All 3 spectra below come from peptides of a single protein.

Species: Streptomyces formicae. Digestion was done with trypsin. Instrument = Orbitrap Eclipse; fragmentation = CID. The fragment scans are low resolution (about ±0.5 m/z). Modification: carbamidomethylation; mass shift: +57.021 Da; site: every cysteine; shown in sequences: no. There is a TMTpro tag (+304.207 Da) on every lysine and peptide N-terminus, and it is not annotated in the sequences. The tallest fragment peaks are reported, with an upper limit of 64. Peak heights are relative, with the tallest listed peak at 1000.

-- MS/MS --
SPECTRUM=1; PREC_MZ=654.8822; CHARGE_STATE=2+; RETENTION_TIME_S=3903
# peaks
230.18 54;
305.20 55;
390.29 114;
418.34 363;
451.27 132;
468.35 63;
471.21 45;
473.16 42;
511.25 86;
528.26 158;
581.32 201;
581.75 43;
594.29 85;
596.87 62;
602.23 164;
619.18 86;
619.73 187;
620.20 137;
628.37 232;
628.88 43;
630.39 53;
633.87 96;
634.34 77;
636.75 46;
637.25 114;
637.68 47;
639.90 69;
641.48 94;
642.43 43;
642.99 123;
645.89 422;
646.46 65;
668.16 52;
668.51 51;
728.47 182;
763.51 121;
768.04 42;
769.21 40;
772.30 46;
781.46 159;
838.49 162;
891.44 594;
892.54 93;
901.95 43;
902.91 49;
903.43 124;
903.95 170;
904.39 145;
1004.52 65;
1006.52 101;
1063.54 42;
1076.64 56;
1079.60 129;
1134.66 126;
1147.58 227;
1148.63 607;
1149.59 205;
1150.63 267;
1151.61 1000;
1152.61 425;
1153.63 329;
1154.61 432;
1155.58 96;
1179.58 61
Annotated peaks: 891.44: y(9)+ | 645.89: parent-H2O++ | 418.34: b(1)+ | 581.32: b(2)+ | 728.47: y(8)+ | 838.49: b(5)+ | 781.46: b(4)+ | 528.26: y(6)+ | 1134.66: b(9)+ | 763.51: b(4)-H2O+ | 390.29: a(1)+ | 1006.52: b(7)+ | 641.48: y(7)+ | 892.54: y(9)+ isotope | 511.25: y(6)-NH3+ | 668.51: b(3)+ | 471.21: y(5)+ | 642.43: y(7)+ isotope | 1063.54: b(8)+
ID: LYSIGPAGAR, probability 99%

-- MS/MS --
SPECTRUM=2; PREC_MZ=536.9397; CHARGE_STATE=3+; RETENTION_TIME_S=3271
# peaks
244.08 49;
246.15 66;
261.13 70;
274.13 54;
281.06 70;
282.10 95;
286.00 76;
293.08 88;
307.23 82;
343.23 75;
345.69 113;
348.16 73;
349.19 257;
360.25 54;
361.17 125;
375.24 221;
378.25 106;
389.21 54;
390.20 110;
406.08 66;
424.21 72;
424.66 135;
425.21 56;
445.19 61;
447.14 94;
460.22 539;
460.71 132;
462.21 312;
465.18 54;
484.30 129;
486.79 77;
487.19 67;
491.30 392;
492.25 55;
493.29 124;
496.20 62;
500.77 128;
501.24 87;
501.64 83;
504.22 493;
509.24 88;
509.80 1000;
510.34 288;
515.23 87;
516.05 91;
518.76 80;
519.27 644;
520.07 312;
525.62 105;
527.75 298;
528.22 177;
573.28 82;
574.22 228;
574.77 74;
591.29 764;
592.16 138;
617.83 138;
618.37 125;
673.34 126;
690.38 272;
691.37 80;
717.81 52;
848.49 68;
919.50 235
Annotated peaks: 509.80: b(7)++ | 591.29: y(5)+ | 519.27: a(2)+ | 460.22: b(6)++ | 462.21: y(4)+ | 690.38: y(6)+ | 919.50: b(6)+ | 574.22: b(8)++ or y(5)-NH3+ | 375.24: y(3)+ | 592.16: y(5)+ isotope | 617.83: b(9)++ | 500.77: b(7)-H2O++ | 673.34: y(6)-NH3+ or b(10)-H2O++ | 618.37: b(3)+ | 345.69: y(6)++ | 573.28: y(5)-H2O+ | 691.37: y(6)+ isotope | 848.49: b(5)+ | 487.19: y(9)-H2O++ | 246.15: y(2)+ | 496.20: y(9)++ | 445.19: y(4)-NH3+ | 717.81: b(11)++
ID: ELADDAVESEAR, probability 99%

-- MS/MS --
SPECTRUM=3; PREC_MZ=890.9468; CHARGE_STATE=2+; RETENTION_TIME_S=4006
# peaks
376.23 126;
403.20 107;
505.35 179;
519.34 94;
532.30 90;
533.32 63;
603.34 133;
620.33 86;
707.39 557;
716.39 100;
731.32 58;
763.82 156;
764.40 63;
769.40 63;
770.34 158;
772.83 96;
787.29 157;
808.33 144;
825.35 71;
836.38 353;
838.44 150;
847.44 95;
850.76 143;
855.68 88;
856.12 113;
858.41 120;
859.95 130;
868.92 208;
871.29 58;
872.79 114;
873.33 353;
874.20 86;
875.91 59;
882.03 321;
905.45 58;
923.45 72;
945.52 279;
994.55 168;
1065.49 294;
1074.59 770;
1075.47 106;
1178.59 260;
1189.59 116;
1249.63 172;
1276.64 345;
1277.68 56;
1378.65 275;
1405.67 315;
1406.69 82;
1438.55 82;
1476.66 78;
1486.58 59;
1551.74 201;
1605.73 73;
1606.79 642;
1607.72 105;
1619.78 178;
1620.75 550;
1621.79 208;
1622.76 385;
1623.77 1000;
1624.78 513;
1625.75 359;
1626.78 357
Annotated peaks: 1074.59: y(10)+ | 1606.79: b(13)+ | 707.39: b(4)+ | 836.38: b(5)+ | 1276.64: y(12)+ | 882.03: parent-H2O++ | 1405.67: y(13)+ | 1065.49: b(8)+ | 945.52: y(9)+ | 1378.65: b(11)+ | 1178.59: b(9)+ | 505.35: b(2)+ | 1249.63: b(10)+ | 994.55: b(7)+ | 770.34: y(7)-NH3+ | 808.33: a(5)+ | 603.34: y(5)+ | 376.23: b(1)+ | 858.41: y(8)+ | 1189.59: y(11)+ | 403.20: y(3)+ | 1075.47: y(10)+ isotope | 1607.72: b(13)+ isotope | 716.39: y(6)+ | 532.30: y(4)+ | 1406.69: y(13)+ isotope | 923.45: b(6)+ | 769.40: y(7)-H2O+ | 905.45: b(6)-H2O+ | 1277.68: y(12)+ isotope
ID: AESDESAALAELDR, probability 99%

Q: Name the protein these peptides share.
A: Uncharacterized protein (KY5_1143c, A0A291Q353).